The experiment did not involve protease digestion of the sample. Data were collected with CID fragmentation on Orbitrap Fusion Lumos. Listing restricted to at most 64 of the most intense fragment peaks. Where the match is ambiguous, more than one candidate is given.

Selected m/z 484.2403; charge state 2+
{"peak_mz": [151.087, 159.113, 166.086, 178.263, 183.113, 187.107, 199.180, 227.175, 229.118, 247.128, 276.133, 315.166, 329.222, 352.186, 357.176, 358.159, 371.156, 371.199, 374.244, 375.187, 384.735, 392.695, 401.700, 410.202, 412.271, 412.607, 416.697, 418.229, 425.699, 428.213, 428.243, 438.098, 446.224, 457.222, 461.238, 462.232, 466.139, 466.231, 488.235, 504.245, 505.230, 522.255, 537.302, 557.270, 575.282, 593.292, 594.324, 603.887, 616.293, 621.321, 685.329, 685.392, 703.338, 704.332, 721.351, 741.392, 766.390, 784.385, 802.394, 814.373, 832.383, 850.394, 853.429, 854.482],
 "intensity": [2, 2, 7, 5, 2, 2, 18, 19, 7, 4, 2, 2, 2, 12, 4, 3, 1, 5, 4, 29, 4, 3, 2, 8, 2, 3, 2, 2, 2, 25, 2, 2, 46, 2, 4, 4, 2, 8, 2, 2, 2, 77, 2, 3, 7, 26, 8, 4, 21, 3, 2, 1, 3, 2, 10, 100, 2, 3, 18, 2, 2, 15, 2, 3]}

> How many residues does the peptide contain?
The peptide is 9 residues long.

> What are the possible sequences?
ATSSVFQEV [0.99]

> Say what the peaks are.
522.255 y4, 446.224 b5, 375.187 y3, 593.292 b6, 428.213 b5-H2O, 850.394 b8, 721.351 b7, 575.282 b6-H2O, 229.118 y2-H2O, 357.176 y3-H2O, 462.232 internal-SVFQ, 247.128 y2, 703.338 b7-H2O, 358.159 y3-NH3, 621.321 y5, 504.245 y4-H2O, 832.383 b8-H2O, 276.133 internal-FQ, 159.113 internal-SV-CO, 418.229 a5, 187.107 internal-SV, 505.230 y4-NH3
Likely interfering peptide: ILFGGYVAK (2+), giving 227.175 b2, 374.244 b3, 537.302 y5, 594.324 y6, 741.392 y7, 854.482 y8